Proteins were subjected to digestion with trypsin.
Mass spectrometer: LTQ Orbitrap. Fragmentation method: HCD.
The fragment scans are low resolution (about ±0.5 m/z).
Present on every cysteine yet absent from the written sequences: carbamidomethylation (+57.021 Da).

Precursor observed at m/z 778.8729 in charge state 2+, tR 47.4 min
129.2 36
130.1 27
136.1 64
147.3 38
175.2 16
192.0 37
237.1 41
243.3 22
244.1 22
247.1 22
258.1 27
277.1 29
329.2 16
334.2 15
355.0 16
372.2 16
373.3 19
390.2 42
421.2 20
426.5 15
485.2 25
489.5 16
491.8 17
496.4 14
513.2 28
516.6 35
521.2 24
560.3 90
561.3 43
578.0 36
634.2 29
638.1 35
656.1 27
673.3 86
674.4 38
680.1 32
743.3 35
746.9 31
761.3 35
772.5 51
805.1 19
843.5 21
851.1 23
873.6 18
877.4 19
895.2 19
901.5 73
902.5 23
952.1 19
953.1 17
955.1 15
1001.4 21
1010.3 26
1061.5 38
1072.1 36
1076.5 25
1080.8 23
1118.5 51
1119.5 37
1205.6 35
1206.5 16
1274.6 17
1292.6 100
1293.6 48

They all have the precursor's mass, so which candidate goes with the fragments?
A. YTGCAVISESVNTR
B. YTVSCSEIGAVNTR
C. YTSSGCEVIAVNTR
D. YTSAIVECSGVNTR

YTSSGCEVIAVNTR, listed as C. b and y ion matches: 4 for A, 5 for B, 13 for C and 5 for D.

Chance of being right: 99%
Marked peaks: 175.2 is y1; 237.1 is a2; 247.1 is b2-H2O; 258.1 is y2-H2O; 334.2 is b3-H2O; 372.2 is y3-H2O; 390.2 is y3; 421.2 is b4-H2O; 560.3 is y5; 561.3 is y5 13C; 673.3 is y6; 674.4 is y6 13C; 772.5 is y7; 901.5 is y8; 902.5 is y8 13C; 1061.5 is y9; 1118.5 is y10; 1119.5 is y10 13C; 1205.6 is y11; 1206.5 is y11 13C; 1274.6 is y12-H2O; 1292.6 is y12; 1293.6 is y12 13C